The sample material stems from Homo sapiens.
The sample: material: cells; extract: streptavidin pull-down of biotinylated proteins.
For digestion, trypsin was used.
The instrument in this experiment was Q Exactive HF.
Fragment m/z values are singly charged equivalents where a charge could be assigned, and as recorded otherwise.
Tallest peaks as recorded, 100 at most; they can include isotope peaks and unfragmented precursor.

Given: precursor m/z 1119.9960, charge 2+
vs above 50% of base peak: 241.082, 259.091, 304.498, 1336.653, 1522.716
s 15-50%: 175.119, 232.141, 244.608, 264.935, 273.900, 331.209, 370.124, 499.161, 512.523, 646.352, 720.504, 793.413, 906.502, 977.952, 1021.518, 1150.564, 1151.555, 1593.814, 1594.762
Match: EEEEEAGESVEDIFSEVVGR
Certainty: 99%
Mods: none | Chemical formula: C93H143N23O41 | Calculated mass: 2237.9812 Da | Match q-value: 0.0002 | Protein: ATP-dependent RNA helicase DDX54 (DDX54, Q8TDD1)
Assignments: 1336.653 (y12) | 1522.716 (y14) | 259.091 (b2) | 241.082 (b2-H2O) | 370.124 (b3-H2O) | 793.413 (y7) | 906.502 (y8) | 1150.564 (y10) | 232.141 (y2) | 331.209 (y3) | 175.119 (y1) | 1021.518 (y9) | 499.161 (b4-H2O) | 646.352 (y6)